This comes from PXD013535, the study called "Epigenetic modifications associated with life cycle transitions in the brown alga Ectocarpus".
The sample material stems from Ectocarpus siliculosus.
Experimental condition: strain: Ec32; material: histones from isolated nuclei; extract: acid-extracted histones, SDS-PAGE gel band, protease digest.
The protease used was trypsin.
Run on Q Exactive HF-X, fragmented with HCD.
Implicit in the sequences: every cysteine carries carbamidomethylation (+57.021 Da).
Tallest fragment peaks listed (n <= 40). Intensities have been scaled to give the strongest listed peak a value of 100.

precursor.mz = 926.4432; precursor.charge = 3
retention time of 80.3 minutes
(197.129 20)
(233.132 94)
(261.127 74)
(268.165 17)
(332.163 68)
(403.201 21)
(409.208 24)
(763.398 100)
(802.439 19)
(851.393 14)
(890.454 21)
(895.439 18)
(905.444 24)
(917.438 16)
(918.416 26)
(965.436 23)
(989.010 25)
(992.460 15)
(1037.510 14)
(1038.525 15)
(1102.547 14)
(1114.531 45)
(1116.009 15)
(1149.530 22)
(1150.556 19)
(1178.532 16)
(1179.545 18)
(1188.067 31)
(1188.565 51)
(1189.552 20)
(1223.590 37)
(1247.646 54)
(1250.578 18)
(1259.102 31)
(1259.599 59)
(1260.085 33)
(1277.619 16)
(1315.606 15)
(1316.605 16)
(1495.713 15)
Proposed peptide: M(ox)LAAFGQITQHFTHWNDPSGIFDK
ID confidence: fairly high
Runners-up: n/a
PTMs: oxidation on M1
Elemental formula: C127H181N33O36S
Theoretical neutral mass: 2776.3068 Da
Bonds covered: 8 of 23
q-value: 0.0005
From protein: Light harvesting complex protein (LHCP5, D8LDI3)
Residues: 104-127
Specificity: one end was not made by the enzyme
Residues the ladder does not order: M1-L2, G6-T13, H14-W15, N16-D17, P18-I21, F22-K24
Interpreted peaks: y3 = 409.208; y7 = 763.398; y9 = 992.460; y11 = 1315.606; y19++ = 1114.531; y20++ = 1188.067; y21++ = 1223.590; y22++ = 1259.102; b2 = 261.127; b3 = 332.163; b4 = 403.201; y20-NH3++ = 1179.545; y22-NH3++ = 1250.578; b2-CH4SO = 197.129; b3-CH4SO = 268.165; a2 = 233.132; y20++ isotope = 1188.565; y22++ isotope = 1259.599; y11 isotope = 1316.605